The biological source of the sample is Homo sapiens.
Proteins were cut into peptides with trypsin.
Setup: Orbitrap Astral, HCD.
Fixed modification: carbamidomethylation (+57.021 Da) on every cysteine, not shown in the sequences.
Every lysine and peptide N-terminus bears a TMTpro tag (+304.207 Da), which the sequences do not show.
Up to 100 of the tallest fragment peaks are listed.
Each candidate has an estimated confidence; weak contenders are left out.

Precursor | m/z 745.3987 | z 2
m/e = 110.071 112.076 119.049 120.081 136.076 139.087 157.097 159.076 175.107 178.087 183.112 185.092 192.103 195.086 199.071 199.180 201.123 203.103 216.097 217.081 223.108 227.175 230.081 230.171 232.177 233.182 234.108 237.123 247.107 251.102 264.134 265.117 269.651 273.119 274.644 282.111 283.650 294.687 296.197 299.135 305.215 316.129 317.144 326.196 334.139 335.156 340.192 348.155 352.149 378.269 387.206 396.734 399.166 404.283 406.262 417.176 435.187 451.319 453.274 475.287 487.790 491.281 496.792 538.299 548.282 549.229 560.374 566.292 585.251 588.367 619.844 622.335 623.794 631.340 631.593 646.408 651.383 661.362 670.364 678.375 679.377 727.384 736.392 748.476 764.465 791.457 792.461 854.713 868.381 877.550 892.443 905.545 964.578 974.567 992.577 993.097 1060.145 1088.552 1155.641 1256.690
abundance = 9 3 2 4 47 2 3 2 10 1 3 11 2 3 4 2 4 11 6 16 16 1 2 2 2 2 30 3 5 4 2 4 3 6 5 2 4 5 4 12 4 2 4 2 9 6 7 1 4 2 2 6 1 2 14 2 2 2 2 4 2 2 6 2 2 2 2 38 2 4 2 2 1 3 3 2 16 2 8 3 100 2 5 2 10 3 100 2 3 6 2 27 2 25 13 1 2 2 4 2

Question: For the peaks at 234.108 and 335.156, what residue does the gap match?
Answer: For a gap of 101.048, the match is threonine (T), with residue mass 101.048.

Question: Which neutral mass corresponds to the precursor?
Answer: The calculation (m/z − 1.00728) × 2 returns 1488.783 Da.

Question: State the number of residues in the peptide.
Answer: 10 residues long.

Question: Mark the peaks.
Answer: 136.076 Y immonium, 175.107 internal TT-CO, 183.112 internal IS-H2O, 185.092 internal TT-H2O, 199.180 internal LL-CO, 201.123 internal IS, 203.103 internal TT, 216.097 y2-H2O, 217.081 y2-NH3, 223.108 internal SY-CO, 227.175 internal LL, 234.108 y2, 237.123 internal YT-CO, 247.107 internal YT-H2O, 251.102 internal SY, 265.117 internal YT, 305.215 cleaved tag, 317.144 y3-H2O, 334.139 internal SYT-H2O, 335.156 y3, 352.149 internal SYT, 378.269 a1, 387.206 internal CLL, 406.262 b1, 538.299 a2, 548.282 b2-H2O, 566.292 b2, 585.251 y5, 651.383 a3, 661.362 b3-H2O, 679.377 b3, 736.392 p-H2O 2+, 764.465 a4, 792.461 b4, 877.550 a5, 905.545 b5, 964.578 a6, 974.567 b6-H2O, 992.577 b6, 1155.641 b7, 1256.690 b8

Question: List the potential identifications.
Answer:
* TCLLISYTTN	99%